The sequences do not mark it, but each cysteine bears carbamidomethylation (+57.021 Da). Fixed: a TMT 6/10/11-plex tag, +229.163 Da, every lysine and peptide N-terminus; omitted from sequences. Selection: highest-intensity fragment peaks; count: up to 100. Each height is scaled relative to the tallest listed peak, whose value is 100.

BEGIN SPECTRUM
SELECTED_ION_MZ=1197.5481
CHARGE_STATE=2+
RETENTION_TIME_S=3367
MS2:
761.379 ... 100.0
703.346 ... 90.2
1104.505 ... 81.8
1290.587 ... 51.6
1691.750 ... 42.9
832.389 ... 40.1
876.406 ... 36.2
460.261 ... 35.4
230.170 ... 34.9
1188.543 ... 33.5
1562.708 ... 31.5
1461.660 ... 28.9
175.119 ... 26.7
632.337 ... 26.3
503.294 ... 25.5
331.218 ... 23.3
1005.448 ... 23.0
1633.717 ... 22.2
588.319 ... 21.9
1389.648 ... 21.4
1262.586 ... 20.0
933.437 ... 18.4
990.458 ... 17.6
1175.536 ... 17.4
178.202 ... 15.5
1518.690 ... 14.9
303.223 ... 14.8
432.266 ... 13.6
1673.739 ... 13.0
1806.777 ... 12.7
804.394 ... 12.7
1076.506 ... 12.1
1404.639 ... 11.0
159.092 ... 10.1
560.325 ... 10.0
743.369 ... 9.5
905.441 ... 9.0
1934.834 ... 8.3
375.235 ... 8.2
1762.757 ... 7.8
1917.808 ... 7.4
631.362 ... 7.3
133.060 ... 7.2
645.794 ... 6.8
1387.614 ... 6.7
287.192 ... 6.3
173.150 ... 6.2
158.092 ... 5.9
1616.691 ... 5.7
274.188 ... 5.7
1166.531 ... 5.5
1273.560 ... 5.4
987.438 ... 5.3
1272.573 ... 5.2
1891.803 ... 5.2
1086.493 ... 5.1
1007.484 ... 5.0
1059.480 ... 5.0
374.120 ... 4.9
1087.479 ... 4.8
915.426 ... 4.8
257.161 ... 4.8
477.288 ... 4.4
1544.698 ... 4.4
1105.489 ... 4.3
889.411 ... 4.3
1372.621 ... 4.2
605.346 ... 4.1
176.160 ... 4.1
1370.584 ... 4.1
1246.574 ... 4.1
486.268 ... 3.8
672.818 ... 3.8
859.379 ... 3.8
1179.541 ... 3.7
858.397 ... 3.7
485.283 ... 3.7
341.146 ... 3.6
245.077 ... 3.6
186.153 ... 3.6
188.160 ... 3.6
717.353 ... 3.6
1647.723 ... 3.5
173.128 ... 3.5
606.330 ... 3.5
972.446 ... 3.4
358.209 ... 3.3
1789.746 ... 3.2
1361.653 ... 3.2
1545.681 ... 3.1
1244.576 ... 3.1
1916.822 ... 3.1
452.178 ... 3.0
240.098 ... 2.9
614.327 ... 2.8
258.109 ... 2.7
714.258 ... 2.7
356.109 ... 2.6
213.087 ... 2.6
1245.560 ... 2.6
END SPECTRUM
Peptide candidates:
- TEQDETGNWVEDEEQTVR, probability 0.99
Chemical formula: C96[13C]4H153N26[15N]O41; Intensity explained: 88%; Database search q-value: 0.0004; From protein: Dihydropyrimidine dehydrogenase [NADP(+)] (Dpyd, Q8CHR6); Protein positions: 411-428; Measured neutral mass: 2393.082 Da; Order not shown by the fragments: none
Fragment matches:
  158.092 y1-NH3
  159.092 imm W
  175.119 y1
  230.170 tag ion
  240.098 int(EQ-H2O)
  245.077 int(DE)
  257.161 y2-NH3
  258.109 int(EQ)
  274.188 y2
  303.223 a1
  331.218 b1
  356.109 int(EDE-H2O)
  358.209 y3-NH3
  374.120 int(EDE)
  375.235 y3
  432.266 a2
  460.261 b2
  485.283 y4-H2O
  486.268 y4-NH3
  503.294 y4
  560.325 a3
  588.319 b3
  614.327 y5-H2O
  632.337 y5
  703.346 b4
  743.369 y6-H2O
  761.379 y6
  804.394 a5
  832.389 b5
  858.397 y7-H2O
  859.379 y7-NH3
  876.406 y7
  905.441 a6
  915.426 b6-H2O
  933.437 b6
  972.446 b7-H2O
  987.438 y8-H2O
  990.458 b7
  1005.448 y8
  1076.506 a8
  1086.493 b8-H2O
  1087.479 b8-NH3
  1104.505 b8
  1188.543 precursor-H2O++
  1262.586 a9
  1272.573 b9-H2O
  1273.560 b9-NH3
  1290.587 b9
  1361.653 a10
  1372.621 b10-NH3
  1387.614 y11-NH3
  1389.648 b10
  1404.639 y11
  1461.660 y12
  1518.690 b11
  1544.698 y13-H2O
  1545.681 y13-NH3
  1562.708 y13
  1616.691 b12-NH3
  1633.717 b12
  1673.739 y14-H2O
  1691.750 y14
  1762.757 b13
  1789.746 y15-NH3
  1806.777 y15
  1891.803 b14
  1916.822 y16-H2O
  1917.808 y16-NH3
  1934.834 y16

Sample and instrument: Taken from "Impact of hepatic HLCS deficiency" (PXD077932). The sample material stems from Mus musculus. The sample: run type: fraction series; material: liver; genotype: Hlcs floxed; time: 24 h fasted; tmt mix: eGFP-injected control and iCre-injected Hlcs liver knockout; fraction: 23. The peptides come from proteins digested with trypsin. The instrument in this experiment was Orbitrap Fusion Lumos; ions were fragmented by HCD.